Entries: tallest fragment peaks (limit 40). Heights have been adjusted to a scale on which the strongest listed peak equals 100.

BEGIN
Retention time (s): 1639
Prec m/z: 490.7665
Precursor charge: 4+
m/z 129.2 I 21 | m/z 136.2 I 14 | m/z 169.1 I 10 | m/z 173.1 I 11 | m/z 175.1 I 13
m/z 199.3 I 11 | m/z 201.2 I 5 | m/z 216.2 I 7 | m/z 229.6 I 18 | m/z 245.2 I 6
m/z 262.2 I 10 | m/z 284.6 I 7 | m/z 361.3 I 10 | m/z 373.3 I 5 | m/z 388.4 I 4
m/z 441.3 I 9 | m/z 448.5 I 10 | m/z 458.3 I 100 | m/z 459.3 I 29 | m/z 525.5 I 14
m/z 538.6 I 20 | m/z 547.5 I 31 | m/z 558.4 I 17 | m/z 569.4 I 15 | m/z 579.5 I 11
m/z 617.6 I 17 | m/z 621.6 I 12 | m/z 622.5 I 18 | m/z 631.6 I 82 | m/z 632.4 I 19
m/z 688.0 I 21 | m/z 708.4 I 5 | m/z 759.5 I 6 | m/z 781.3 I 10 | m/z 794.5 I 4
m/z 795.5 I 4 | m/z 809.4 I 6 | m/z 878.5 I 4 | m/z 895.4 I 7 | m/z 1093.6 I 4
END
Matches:
- NTTWHRVPTPALQPVSR 99%
Calculated mass: 1959.0439 Da
Precursor mass error: -3.6 ppm
Share of listed intensity explained: 66%
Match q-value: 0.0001
Protein: Signal-induced proliferation-associated 1-like protein 2 (Sipa1l2, Q80TE4)
Residues: 1064-1080
Precursor neutral mass: 1959.037 Da
Residues whose order the peaks leave open: N1-T2, T3-V7, P8-T9, P10-A11
Ion assignments:
175.1  y1 +R
262.2  y2 +S
361.3  y3 +V
458.3  y4 +P
229.6  y4 2+
216.2  b2 +NT
895.4  b7
448.5  b7 2+
1093.6  b9 +PT
547.5  b9 2+
631.6  b11 2+ +PA
688.0  b12 2+ +L
245.2  y2-NH3
569.4  y5-NH3
878.5  b7-NH3
538.6  b9-H2O 2+
622.5  b11-H2O 2+
441.3  y4-NH3 or y12 3+
459.3  y4 isotope

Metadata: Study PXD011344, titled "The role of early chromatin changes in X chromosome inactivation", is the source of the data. Sample from Mus musculus. The sample: strain: TX1072 female embryonic stem cell line or derived clone; material: embryonic stem cell nuclear extract; extract: anti-FLAG immunoprecipitation, on-bead digest. The proteins were cleaved with trypsin. Acquisition details: instrument Orbitrap Fusion, fragmentation HCD. The fragment scans are low resolution (about ±0.5 m/z).